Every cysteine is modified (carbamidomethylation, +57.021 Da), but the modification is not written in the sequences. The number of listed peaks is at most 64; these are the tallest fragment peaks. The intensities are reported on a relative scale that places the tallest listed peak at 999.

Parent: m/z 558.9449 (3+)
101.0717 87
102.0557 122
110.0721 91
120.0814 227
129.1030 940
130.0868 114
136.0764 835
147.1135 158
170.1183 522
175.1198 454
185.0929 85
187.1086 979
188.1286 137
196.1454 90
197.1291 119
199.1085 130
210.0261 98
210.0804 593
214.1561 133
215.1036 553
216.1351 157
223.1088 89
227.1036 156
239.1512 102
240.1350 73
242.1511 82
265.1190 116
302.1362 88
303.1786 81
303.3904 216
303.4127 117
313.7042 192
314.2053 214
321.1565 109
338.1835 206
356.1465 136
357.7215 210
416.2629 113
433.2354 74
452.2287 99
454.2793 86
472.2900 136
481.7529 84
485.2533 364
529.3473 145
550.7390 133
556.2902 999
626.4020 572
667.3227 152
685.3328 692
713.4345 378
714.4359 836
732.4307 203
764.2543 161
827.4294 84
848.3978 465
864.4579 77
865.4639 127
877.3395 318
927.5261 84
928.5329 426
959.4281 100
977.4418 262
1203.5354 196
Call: SKKQPEEYEAFYR
Confidence in the match: firm
PTMs: none
Formula: C76H111N19O24
Monoisotopic mass: 1673.8049 Da
Backbone bonds with an ion: 9 of 12
Species: Drosophila melanogaster
Measured neutral mass: 1673.813 Da
Order not fixed by the main ion series: S1-K2, K3-Q4, P5-E6
Peak annotations:
* 556.2902 = y4+
* 136.0764 = Y immonium
* 685.3328 = y5+
* 848.3978 = y6+
* 175.1198 = y1+
* 485.2533 = y3+
* 977.4418 = y7+
* 120.0814 = F immonium
* 338.1835 = y2+
* 1203.5354 = y9+
* 216.1351 = b2+
* 667.3227 = y5-H2O+
* 356.1465 = internal-PEE
* 472.2900 = b4+
* 199.1085 = b2-NH3+
* 102.0557 = E immonium
* 321.1565 = y2-NH3+
* 959.4281 = y7-H2O+
* 101.0717 = Q immonium
* 454.2793 = b4-H2O+
* 827.4294 = b7+

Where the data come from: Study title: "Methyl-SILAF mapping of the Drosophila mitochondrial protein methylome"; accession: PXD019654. Organism of origin: Drosophila melanogaster. The peptides come from proteins digested with trypsin. For these spectra the fragmentation method was HCD.